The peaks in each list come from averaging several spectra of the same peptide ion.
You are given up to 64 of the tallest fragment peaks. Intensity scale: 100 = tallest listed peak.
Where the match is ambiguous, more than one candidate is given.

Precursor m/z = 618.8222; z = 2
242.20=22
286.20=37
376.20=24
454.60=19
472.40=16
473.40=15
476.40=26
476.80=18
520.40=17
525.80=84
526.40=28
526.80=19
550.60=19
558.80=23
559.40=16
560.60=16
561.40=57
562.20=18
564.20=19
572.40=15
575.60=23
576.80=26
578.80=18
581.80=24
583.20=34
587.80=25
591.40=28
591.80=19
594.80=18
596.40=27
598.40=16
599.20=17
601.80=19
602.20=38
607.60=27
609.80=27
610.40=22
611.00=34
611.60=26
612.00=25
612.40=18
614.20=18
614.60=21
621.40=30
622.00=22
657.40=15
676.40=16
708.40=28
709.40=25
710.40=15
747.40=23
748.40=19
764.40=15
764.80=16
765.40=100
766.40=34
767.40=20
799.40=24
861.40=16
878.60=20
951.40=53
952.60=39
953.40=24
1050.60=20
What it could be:
1. SVVWGFGQTGAK, 0.99
Modifications: none
Theoretical neutral mass: 1235.6299 Da
Share of listed intensity explained: 37%
Marked peaks:
b(3): 286.20
y(4): 376.20
b(4): 472.40
y(9)++: 476.40
y(10)++: 525.80
y(6): 561.40
precursor-H2O++: 609.80
b(6): 676.40
y(7): 708.40
y(8)-H2O: 747.40
y(8): 765.40
y(8) 13C: 766.40
b(8): 861.40
y(9): 951.40
y(9) 13C: 952.60
y(10): 1050.60

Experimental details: The sample comes from Danio rerio. Fragmentation by CID. The fragment scans are low resolution (about ±0.5 m/z).